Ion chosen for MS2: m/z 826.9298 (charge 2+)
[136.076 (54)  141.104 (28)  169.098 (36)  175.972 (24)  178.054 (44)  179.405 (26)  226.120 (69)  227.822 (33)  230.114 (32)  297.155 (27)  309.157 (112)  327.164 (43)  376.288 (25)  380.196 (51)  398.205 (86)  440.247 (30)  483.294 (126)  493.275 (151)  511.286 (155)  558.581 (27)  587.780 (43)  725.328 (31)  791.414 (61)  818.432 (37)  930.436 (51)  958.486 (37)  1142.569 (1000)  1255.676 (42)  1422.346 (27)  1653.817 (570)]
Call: APQTLPSPEADALAGSK
How sure: fairly high
Elemental formula: C71H117N19O26 | Theoretical neutral mass: 1651.8417 Da | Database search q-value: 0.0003 | From protein: Homeobox protein Hox-C9 (HOXC9, P31274) | Residues whose order the peaks leave open: P6-S7, P8-K17
Fragment assignments:
- 958.486: y_10
- 1142.569: y_12
- 1255.676: y_13
- 791.414: y_16 2+
- 169.098: b_2
- 297.155: b_3
- 398.205: b_4
- 511.286: b_5
- 380.196: b_4-H2O
- 493.275: b_5-H2O
- 141.104: a_2
- 483.294: a_5
- 226.120: internal PQ
- 230.114: internal QT

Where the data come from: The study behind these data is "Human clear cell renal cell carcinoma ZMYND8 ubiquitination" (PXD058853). Organism of origin: Homo sapiens. Sample details: strain: HEK293T; material: cell lysate immunoprecipitate; genotype: overexpression of tagged ZMYND8, ubiquitin and SPOP. Protease used: trypsin. For these measurements the instrument was LTQ Orbitrap Elite. Multiply charged fragments may be listed at their singly charged m/z, since the data were charge-deconvoluted.